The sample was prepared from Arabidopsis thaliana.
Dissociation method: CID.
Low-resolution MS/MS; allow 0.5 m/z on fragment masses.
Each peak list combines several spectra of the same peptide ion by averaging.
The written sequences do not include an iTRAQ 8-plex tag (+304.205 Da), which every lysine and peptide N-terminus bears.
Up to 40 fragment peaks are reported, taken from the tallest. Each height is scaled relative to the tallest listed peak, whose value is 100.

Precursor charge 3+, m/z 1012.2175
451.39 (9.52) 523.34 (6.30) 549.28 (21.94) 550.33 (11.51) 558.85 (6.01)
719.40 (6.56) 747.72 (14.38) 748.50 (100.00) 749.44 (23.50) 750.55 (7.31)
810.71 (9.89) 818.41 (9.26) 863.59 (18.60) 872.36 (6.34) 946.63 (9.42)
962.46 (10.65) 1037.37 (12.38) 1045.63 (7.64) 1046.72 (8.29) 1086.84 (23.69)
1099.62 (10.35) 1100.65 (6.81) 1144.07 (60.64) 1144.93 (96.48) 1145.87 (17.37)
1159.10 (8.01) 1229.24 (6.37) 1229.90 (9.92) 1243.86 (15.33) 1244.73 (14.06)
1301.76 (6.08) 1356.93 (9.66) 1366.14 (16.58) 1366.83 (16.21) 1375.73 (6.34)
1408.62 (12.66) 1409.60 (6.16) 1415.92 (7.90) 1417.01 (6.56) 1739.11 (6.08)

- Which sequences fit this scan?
  EDGIVAGVALADMIFEHVDPSLK
How sure: very high, 99%

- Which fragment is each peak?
  y1 (451.39); b8^2 (523.34); b2 (549.28); b9^2 (558.85); b4 (719.40); y4 (748.50); y4 M+1 (749.44); y11^2 or y20^3 (810.71); b5 (818.41); y5 (863.59); b7 (946.63); y6 (962.46); b17^2 (1037.37); b8 (1045.63); b18^2 (1086.84); y7 (1099.62); y7 M+1 (1100.65); b19^2 (1144.07); y19^2 (1159.10); b10 (1229.90); y21^2 (1243.86); y9 (1375.73); b12 (1415.92); b12 M+1 (1417.01)

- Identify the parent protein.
  Nicotinate-nucleotide pyrophosphorylase [carboxylating], chloroplastic (QPT, Q9ZU32), residues 85 to 107.

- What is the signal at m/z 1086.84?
  m/z: 1086.84 | Ion: b18^2 | Description: the first 18 residues (EDGIVAGVALADMIFEHV), charge 2+

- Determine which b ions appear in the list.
  b2, b4, b5, b7, b8, b9, b10, b12, b17, b18 and b19.

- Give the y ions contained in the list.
  y1, y4, y5, y6, y7, y9, y19 and y21.